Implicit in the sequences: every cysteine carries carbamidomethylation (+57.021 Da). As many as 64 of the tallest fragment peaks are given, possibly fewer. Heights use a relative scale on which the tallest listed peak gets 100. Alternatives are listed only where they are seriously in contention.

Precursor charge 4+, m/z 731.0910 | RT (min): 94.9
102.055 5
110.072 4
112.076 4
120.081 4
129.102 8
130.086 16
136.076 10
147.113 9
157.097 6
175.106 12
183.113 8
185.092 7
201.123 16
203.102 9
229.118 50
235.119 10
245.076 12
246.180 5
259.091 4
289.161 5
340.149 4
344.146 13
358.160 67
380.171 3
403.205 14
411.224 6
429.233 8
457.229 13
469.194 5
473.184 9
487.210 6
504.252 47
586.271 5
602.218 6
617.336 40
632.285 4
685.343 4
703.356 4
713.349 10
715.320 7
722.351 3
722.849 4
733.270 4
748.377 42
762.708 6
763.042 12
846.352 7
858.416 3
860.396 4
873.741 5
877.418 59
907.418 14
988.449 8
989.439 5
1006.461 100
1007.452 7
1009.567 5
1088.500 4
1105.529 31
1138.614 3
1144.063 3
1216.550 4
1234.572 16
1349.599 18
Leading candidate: TTTGCDPHSDKPFSDHEALMATLYVK
ID confidence: 90%
Modified residues: only the fixed ones; Mass error: -0.8 ppm; Share of listed intensity explained: 14%; Bond coverage: 7 of 25; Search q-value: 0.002; Protein: Sphingomyelin phosphodiesterase 2 (Smpd2, O70572); Species: Mus musculus; Order not fixed by the main ion series: T3-D6, H8-H16, A18-Y24
Labelled peaks:
y_1-NH3+: 130.09
y_20+++ isotope: 763.04
a_2+: 175.11
immonium Y: 136.08
y_1+: 147.11
b_2+: 203.10
y_1-H2O+: 129.10
b_2-H2O+: 185.09
y_20+++: 762.71
y_2+: 246.18
y_9+: 1009.57
immonium E: 102.06
immonium F: 120.08
b_7+: 733.27
immonium H: 110.07
y_10+: 1138.61
Likely co-fragmented peptide: IDEVEEMLTNNR, 2+, precursor 731.85. Ions: b_2+ 229.12, y_2+ 289.16, b_3+ 358.16, y_3+ 403.21, b_4+ 457.23, y_4+ 504.25, b_5+ 586.27, y_5+ 617.34, y_6+ 748.38, b_7+ 846.35, y_7+ 877.42, y_8+ 1006.46, y_9+ 1105.53, y_10+ 1234.57, y_11+ 1349.60

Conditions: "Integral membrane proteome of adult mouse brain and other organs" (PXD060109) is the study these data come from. The specimen is from Mus musculus. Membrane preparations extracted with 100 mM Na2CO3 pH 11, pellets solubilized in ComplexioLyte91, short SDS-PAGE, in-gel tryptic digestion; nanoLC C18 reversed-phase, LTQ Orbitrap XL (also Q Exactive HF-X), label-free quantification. Sample conditions: genotype: wild type; material: intestine; extract: integral membrane fraction (carbonate-extracted); time: adult. The protease used was trypsin.